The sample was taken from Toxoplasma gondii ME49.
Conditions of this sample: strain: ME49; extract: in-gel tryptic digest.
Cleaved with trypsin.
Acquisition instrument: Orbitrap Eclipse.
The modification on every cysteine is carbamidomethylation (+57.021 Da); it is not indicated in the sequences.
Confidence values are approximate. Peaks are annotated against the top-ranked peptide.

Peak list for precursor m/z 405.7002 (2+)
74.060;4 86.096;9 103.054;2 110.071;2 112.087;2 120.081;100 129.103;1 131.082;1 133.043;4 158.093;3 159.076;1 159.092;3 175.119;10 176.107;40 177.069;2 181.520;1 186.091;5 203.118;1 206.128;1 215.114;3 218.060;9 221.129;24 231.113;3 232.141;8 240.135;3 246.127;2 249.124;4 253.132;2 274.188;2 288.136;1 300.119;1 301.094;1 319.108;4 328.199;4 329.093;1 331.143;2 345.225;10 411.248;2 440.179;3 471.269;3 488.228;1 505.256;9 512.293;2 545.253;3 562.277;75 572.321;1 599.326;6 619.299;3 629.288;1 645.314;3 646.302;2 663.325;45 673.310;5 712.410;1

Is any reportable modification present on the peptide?
No, none.

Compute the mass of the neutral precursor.
Evaluating 2 × (m/z − 1.00728) gives 809.386 Da.

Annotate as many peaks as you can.
175.119 y(1) +R; 232.141 y(2) +G; 345.225 y(3) +I; 505.256 y(4) +C; 253.132 y(4)++; 562.277 y(5) +G; 663.325 y(6) +T; 249.124 b(2) +FT; 158.093 y(1)-NH3; 215.114 y(2)-NH3; 328.199 y(3)-NH3; 488.228 y(4)-NH3; 545.253 y(5)-NH3; 645.314 y(6)-H2O; 646.302 y(6)-NH3; 231.113 b(2)-H2O; 288.136 b(3)-H2O; 221.129 a(2); 131.082 internal TG-CO; 159.076 internal TG; 218.060 internal GC; 319.108 internal TGC; 331.143 internal GCI; 74.060 imm. T; 86.096 imm. L/I; 112.087 imm. R-NH3; 120.081 imm. F; 133.043 imm. C(cam)

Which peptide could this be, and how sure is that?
{"FTGCIGR": "99%"}
Likely co-fragmented peptide: M(ox)GPSDISTHVR [z=3] - 274.188 y(2); 411.248 y(3); 512.293 y(4); 599.326 y(5); 712.410 y(6)